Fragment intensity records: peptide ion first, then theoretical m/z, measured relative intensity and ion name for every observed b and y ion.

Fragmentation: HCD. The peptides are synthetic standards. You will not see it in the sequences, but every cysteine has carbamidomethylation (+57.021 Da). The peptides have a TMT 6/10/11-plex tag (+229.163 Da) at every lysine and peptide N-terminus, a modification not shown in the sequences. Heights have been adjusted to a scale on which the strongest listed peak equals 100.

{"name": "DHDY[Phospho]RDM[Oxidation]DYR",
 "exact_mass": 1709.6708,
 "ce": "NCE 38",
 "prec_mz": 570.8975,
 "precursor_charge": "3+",
 "peak_list": [[175.119, 12, "y1"], [241.632, 1, "b2++"], [299.145, 4, "b3++"], [338.182, 100, "y2"], [345.197, 17, "b1"], [420.660, 1, "b4++"], [453.209, 2, "y3"], [482.256, 4, "b2"], [498.711, 3, "b5++"], [556.224, 9, "b6++"], [557.705, 9, "y7++"], [597.283, 41, "b3"], [600.245, 1, "y4"], [683.748, 1, "y9++"], [687.255, 7, "b8++"], [715.272, 2, "y5"]]}

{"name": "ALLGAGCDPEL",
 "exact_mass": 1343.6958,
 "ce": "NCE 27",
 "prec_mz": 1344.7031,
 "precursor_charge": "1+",
 "peak_list": [[301.207, 5, "b1"], [358.197, 4, "y3"], [414.291, 11, "b2"], [473.224, 1, "y4"], [527.375, 20, "b3"], [584.397, 9, "b4"], [655.434, 17, "b5"], [712.456, 6, "b6"], [761.313, 1, "y7"], [818.335, 3, "y8"], [872.486, 9, "b7"], [931.419, 3, "y9"], [987.513, 100, "b8"], [1044.503, 3, "y10"], [1213.608, 9, "b10"]]}

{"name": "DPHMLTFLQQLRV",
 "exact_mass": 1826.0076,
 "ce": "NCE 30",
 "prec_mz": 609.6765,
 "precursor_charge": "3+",
 "peak_list": [[274.187, 5, "y2"], [290.158, 55, "b3++"], [345.197, 100, "b1"], [355.678, 47, "b4++"], [412.220, 18, "b5++"], [462.744, 22, "b6++"], [515.330, 11, "y4"], [536.278, 7, "b7++"], [579.309, 21, "b3"], [592.820, 7, "b8++"], [643.389, 21, "y5"], [710.349, 7, "b4"], [741.916, 36, "y12++"], [756.473, 15, "y6"], [823.433, 6, "b5"], [903.541, 24, "y7"], [1004.589, 35, "y8"], [1117.673, 14, "y9"], [1248.713, 7, "y10"]]}

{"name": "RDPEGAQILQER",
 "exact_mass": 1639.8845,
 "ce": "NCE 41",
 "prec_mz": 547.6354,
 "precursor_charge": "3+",
 "peak_list": [[175.119, 81, "y1"], [193.639, 27, "b1++"], [251.153, 91, "b2++"], [299.679, 3, "b3++"], [304.162, 11, "y2"], [364.200, 17, "b4++"], [386.271, 7, "b1"], [392.711, 16, "b5++"], [428.230, 16, "b6++"], [432.220, 28, "y3"], [492.259, 100, "b7++"], [501.298, 19, "b2"], [545.304, 66, "y4"], [548.801, 29, "b8++"], [605.343, 12, "b9++"], [658.388, 43, "y5"], [669.372, 7, "b10++"], [727.394, 6, "b4"], [784.415, 7, "b5"], [786.447, 22, "y6"], [855.452, 13, "b6"], [857.484, 9, "y7"], [914.505, 32, "y8"], [983.511, 21, "b7"], [1043.548, 5, "y9"], [1096.595, 4, "b8"], [1140.601, 41, "y10"]]}

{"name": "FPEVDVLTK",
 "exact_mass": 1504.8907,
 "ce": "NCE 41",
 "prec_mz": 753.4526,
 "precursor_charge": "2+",
 "peak_list": [[376.276, 54, "y1"], [377.239, 100, "b1"], [474.291, 5, "b2"], [477.323, 62, "y2"], [590.407, 49, "y3"], [603.334, 31, "b3"], [689.476, 42, "y4"], [702.402, 8, "b4"], [804.503, 26, "y5"], [817.429, 71, "b5"], [903.571, 16, "y6"], [916.498, 18, "b6"], [1029.582, 9, "b7"], [1032.614, 6, "y7"], [1129.667, 40, "y8"]]}

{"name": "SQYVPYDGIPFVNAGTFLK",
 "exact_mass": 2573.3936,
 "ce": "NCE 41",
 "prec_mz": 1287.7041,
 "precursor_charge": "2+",
 "peak_list": [[317.202, 28, "b1"], [376.276, 32, "y1"], [445.261, 85, "b2"], [489.360, 14, "y2"], [608.324, 100, "b3"], [636.428, 14, "y3"], [707.393, 53, "b4"], [737.476, 5, "y4"], [794.497, 12, "y5"], [804.445, 2, "b5"], [865.534, 10, "y6"], [979.577, 11, "y7"], [1078.646, 2, "y8"], [1082.536, 6, "b7"], [1139.557, 7, "b8"], [1322.767, 9, "y10"]]}

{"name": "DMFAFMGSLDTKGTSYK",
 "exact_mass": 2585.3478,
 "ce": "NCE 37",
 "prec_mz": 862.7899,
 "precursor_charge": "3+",
 "peak_list": [[345.197, 54, "b1"], [376.276, 31, "y1"], [476.238, 32, "b2"], [539.339, 10, "y2"], [571.353, 11, "y6++"], [621.877, 100, "y7++"], [623.306, 39, "b3"], [626.371, 14, "y3"], [679.390, 9, "y8++"], [694.343, 44, "b4"], [727.419, 9, "y4"], [735.932, 6, "y9++"], [779.448, 6, "y10++"], [784.440, 29, "y5"], [807.959, 16, "y11++"], [841.412, 32, "b5"], [873.479, 14, "y12++"], [901.965, 6, "b12++"], [930.475, 2, "b13++"], [947.013, 12, "y13++"], [972.452, 12, "b6"], [980.999, 2, "b14++"], [982.532, 12, "y14++"], [1024.515, 2, "b15++"], [1029.474, 6, "b7"], [1056.066, 9, "y15++"], [1106.047, 1, "b16++"], [1116.506, 6, "b8"], [1121.586, 6, "y16++"], [1141.698, 2, "y6"], [1229.590, 2, "b9"], [1242.746, 4, "y7"], [1344.617, 15, "b10"], [1357.773, 2, "y8"], [1445.664, 1, "b11"]]}

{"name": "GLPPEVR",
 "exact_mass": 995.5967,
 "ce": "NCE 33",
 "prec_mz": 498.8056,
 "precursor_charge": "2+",
 "peak_list": [[175.119, 28, "y1"], [274.187, 100, "y2"], [287.192, 9, "b1"], [400.276, 51, "b2"], [497.328, 5, "b3"], [500.283, 2, "y4"], [597.336, 18, "y5"], [710.420, 2, "y6"], [723.424, 57, "b5"], [822.492, 7, "b6"]]}

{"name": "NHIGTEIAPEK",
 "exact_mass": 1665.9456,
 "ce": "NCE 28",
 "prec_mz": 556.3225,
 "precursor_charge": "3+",
 "peak_list": [[241.140, 1, "b2++"], [297.682, 3, "b3++"], [301.689, 59, "y3++"], [326.192, 5, "b4++"], [337.208, 11, "y4++"], [376.276, 10, "y1"], [376.716, 7, "b5++"], [441.238, 100, "b6++"], [481.272, 10, "b2"], [497.780, 64, "b7++"], [505.318, 7, "y2"], [533.298, 54, "b8++"], [594.356, 5, "b3"], [602.371, 78, "y3"], [651.378, 2, "b4"], [673.408, 19, "y4"], [786.492, 3, "y5"], [881.468, 4, "b6"], [994.552, 3, "b7"], [1065.589, 5, "b8"]]}

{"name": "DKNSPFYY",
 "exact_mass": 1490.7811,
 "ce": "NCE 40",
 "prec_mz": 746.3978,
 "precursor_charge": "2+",
 "peak_list": [[182.081, 10, "y1"], [345.145, 17, "y2"], [345.197, 42, "b1"], [452.269, 100, "b4++"], [500.795, 27, "b5++"], [574.329, 59, "b6++"], [589.266, 2, "y4"], [655.861, 8, "b7++"], [702.455, 4, "b2"], [816.498, 12, "b3"], [903.530, 7, "b4"], [1147.651, 5, "b6"]]}

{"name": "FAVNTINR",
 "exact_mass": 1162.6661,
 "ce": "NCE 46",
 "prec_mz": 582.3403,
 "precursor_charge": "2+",
 "peak_list": [[175.119, 77, "y1"], [289.162, 13, "y2"], [377.239, 56, "b1"], [402.246, 9, "y3"], [448.276, 100, "b2"], [503.294, 9, "y4"], [547.344, 73, "b3"], [617.337, 8, "y5"], [661.387, 85, "b4"], [716.405, 8, "y6"], [762.435, 18, "b5"], [787.442, 13, "y7"]]}

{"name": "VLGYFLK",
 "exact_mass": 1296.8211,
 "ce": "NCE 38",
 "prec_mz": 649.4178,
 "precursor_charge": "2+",
 "peak_list": [[329.239, 100, "b1"], [376.276, 59, "y1"], [442.323, 42, "b2"], [489.360, 31, "y2"], [499.344, 28, "b3"], [636.428, 31, "y3"], [662.407, 31, "b4"], [799.492, 12, "y4"], [809.476, 21, "b5"], [856.513, 36, "y5"], [922.560, 10, "b6"], [969.597, 39, "y6"]]}